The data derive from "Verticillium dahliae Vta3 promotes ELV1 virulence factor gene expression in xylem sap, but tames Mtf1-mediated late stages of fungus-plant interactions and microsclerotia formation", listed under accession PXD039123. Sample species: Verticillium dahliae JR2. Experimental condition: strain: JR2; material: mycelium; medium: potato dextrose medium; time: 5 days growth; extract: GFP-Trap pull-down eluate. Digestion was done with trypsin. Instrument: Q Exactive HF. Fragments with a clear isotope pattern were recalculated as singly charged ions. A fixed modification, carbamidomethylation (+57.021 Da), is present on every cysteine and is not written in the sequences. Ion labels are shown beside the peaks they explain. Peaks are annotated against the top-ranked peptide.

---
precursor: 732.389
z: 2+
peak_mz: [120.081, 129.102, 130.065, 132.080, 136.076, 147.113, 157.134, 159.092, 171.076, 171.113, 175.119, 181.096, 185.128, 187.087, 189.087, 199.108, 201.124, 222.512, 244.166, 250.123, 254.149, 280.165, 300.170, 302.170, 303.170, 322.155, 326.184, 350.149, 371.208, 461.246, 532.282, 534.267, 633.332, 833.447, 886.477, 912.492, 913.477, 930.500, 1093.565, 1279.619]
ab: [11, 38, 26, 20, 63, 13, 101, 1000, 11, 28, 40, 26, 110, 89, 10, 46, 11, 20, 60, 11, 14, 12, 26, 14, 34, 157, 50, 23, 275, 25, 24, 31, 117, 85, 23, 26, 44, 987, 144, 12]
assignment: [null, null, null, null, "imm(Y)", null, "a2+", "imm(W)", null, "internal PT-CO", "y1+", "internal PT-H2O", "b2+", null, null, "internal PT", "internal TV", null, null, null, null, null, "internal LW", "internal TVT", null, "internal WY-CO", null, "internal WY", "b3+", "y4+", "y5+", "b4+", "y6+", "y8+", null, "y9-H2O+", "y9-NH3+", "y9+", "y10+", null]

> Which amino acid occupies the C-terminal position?
Arginine (R)

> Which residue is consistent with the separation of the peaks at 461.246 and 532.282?
The gap amounts to 71.036; the matching residue is alanine (A) at residue mass 71.037.

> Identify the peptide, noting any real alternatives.
1. ALWYPTVTATNAR (0.99)

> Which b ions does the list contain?
b2, b3 and b4.

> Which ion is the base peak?
mz=159.092; ion=imm(W); description=the immonium ion of tryptophan